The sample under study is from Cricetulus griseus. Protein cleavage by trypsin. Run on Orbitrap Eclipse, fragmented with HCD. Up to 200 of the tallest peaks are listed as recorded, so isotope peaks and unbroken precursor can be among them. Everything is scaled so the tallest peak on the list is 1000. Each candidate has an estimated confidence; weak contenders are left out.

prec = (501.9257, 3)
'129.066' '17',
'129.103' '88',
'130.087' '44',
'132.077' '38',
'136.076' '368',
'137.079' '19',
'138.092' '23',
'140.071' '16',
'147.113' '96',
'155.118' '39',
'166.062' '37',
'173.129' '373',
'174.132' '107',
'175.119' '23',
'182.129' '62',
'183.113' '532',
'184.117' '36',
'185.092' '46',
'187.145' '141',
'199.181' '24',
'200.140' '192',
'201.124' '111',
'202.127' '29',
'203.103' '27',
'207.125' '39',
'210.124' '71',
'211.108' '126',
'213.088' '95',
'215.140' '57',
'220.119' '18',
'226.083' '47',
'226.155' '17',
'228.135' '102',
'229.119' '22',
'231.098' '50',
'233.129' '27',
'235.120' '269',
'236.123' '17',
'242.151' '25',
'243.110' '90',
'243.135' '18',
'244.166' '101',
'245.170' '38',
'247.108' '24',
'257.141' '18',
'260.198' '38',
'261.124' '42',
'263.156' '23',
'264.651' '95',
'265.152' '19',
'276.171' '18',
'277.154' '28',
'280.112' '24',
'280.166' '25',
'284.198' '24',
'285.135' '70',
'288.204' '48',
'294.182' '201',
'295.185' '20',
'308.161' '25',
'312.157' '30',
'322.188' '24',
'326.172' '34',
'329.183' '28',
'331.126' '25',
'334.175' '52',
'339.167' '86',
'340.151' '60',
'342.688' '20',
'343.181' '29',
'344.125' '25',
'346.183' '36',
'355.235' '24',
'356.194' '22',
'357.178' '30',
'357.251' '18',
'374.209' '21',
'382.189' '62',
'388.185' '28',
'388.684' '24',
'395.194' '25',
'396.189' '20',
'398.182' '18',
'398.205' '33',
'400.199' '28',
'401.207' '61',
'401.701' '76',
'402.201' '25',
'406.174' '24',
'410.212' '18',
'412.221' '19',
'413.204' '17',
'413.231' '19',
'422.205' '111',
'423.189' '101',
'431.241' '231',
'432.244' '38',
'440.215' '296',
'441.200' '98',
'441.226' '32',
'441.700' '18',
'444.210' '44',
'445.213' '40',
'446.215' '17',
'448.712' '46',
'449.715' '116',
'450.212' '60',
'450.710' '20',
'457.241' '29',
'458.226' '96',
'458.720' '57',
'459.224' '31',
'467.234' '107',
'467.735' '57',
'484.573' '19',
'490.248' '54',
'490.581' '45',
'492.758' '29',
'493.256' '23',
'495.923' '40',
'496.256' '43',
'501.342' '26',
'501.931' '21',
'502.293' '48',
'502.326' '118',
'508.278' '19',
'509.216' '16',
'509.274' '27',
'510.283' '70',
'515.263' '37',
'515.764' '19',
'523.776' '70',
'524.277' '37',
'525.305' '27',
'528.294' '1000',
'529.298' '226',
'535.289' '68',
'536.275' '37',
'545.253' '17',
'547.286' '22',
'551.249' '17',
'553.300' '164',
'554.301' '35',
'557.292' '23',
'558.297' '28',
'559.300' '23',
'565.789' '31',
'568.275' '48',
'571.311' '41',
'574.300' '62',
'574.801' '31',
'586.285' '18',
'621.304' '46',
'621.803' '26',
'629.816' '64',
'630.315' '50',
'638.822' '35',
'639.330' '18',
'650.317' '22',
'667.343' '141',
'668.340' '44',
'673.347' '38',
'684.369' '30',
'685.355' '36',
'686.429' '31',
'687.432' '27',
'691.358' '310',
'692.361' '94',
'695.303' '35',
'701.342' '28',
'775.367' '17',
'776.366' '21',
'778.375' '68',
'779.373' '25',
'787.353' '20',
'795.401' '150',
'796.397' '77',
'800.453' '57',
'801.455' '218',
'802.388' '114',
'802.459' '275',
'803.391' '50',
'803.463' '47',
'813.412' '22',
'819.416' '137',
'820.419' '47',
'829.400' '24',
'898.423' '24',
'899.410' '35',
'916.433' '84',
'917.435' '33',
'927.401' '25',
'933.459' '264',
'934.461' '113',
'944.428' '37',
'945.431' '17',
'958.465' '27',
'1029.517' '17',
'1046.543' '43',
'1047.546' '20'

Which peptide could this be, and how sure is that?
QVETLNQYPHFK (confidence 99%)

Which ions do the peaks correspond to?
y1-H2O at 129.103 | y1-NH3 at 130.087 | Imm-Y at 136.076 | Imm-Y isotope at 137.079 | y1 at 147.113 | TL-CO internal at 187.145 | a2 at 200.140 | VE-CO internal at 201.124 | VE-CO internal isotope at 202.127 | ET-CO internal at 203.103 | PH-CO internal at 207.125 | b2-H2O at 210.124 | b2-NH3 at 211.108 | ET-H2O internal at 213.088 | TL internal at 215.140 | b2 at 228.135 | VE internal at 229.119 | ET internal at 231.098 | YP-CO internal at 233.129 | PH internal at 235.120 | PH internal isotope at 236.123 | NQ internal at 243.110 | HF-CO internal at 257.141 | YP internal at 261.124 | y4++ at 264.651 | y4++ isotope at 265.152 | y2-H2O at 276.171 | y2-NH3 at 277.154 | HF internal at 285.135 | y2 at 294.182 | y2 isotope at 295.185 | a3 at 329.183 | b3-H2O at 339.167 | b3-NH3 at 340.151 | y5++ at 346.183 | LNQ internal at 356.194 | b3 at 357.178 | PHF internal at 382.189 | YPH internal at 398.182 | y6-NH3++ at 401.701 | y6-NH3++ isotope at 402.201 | NQY internal at 406.174 | y6++ at 410.212 | y3-H2O at 413.231 | y3 at 431.241 | y3 isotope at 432.244 | b4-H2O at 440.215 | b4-NH3 at 441.200 | TLNQ internal at 457.241 | b4 at 458.226 | y7-NH3++ at 458.720 | y7-NH3++ isotope at 459.224 | y7++ at 467.234 | y7++ isotope at 467.735 | prec-H2O+++ at 495.923 | prec-H2O+++ isotope at 496.256 | y4-H2O at 510.283 | y8-NH3++ at 515.263 | y8-NH3++ isotope at 515.764 | y8++ at 523.776 | y8++ isotope at 524.277 | y4 at 528.294 | y4 isotope at 529.298 | YPHF internal at 545.253 | b5-H2O at 553.300 | b5-H2O isotope at 554.301 | y9-NH3++ at 565.789 | b5 at 571.311 | y9++ at 574.300 | y9++ isotope at 574.801 | y10-H2O++ at 629.816 | y10-H2O++ isotope at 630.315 | y10++ at 638.822 | b6-H2O at 667.343 | b6-H2O isotope at 668.340 | b6 at 685.355 | y5 at 691.358 | y5 isotope at 692.361 | b7-H2O at 795.401 | b7-H2O isotope at 796.397 | y6-NH3 at 802.388 | y6-NH3 isotope at 803.391 | b7 at 813.412 | y6 at 819.416 | y6 isotope at 820.419 | y7-NH3 at 916.433 | y7-NH3 isotope at 917.435 | y7 at 933.459 | y7 isotope at 934.461 | b8-H2O at 958.465 | y8-NH3 at 1029.517 | y8 at 1046.543 | y8 isotope at 1047.546

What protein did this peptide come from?
Epoxide hydrolase (LOC100758590, A0A8C2QP60), residues 106 to 117 (not unique: other genes encoding it, 2).

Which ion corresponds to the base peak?
mz=528.294; ion=y4; description=the last 4 residues (PHFK), charge 1+